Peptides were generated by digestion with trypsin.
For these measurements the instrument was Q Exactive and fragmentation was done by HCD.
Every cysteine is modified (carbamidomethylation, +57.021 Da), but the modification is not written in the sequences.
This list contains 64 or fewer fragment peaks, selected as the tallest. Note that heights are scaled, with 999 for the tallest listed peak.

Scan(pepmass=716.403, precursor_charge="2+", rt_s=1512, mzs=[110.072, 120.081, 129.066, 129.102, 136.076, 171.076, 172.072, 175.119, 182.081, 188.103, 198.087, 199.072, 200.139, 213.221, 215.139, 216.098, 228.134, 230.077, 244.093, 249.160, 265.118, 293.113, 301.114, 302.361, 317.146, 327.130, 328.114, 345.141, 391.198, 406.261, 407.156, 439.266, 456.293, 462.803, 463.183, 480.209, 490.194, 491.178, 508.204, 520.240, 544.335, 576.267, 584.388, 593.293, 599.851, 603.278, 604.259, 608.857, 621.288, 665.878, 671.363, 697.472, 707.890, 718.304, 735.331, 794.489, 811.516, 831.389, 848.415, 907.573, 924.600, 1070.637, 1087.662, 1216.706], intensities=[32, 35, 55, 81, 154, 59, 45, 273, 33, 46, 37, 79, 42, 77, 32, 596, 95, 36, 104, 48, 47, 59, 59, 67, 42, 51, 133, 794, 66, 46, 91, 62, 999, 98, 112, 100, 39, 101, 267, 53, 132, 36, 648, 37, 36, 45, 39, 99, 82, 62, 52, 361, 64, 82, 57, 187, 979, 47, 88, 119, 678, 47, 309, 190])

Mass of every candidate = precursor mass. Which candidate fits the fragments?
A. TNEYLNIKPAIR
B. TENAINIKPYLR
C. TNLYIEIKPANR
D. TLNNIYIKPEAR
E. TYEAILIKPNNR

Final answer: A, TNEYLNIKPAIR. Looking at matched b and y ions, we get 19 for A, 5 for B, 5 for C, 3 for D and 3 for E.

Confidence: very strong
Peak labels: {"y1": 175.119, "y4": 456.293, "y5": 584.388, "y6": 697.472, "y7": 811.516, "y7^2+": 406.261, "y8": 924.600, "y8^2+": 462.803, "y9": 1087.662, "y9^2+": 544.335, "y10": 1216.706, "y10^2+": 608.857, "y11^2+": 665.878, "b2": 216.098, "b3": 345.141, "b4": 508.204, "b5": 621.288, "b6": 735.331, "b7": 848.415, "y4-NH3": 439.266, "y7-NH3": 794.489, "y8-NH3": 907.573, "y9-NH3": 1070.637, "y10-H2O^2+": 599.851, "b2-H2O": 198.087, "b2-NH3": 199.072, "b3-H2O": 327.130, "b3-NH3": 328.114, "b4-H2O": 490.194, "b4-NH3": 491.178, "b5-H2O": 603.278, "b5-NH3": 604.259, "b6-NH3": 718.304, "b7-NH3": 831.389, "a2": 188.103, "a3": 317.146, "a4": 480.209, "a5": 593.293, "p-NH3^2+": 707.890, "internal LN-CO": 200.139, "internal LN": 228.134, "internal NE": 244.093, "internal EY-CO": 265.118, "internal EY": 293.113, "internal YLN": 391.198, "internal NEY": 407.156, "internal NEYL": 520.240, "immonium Y": 136.076}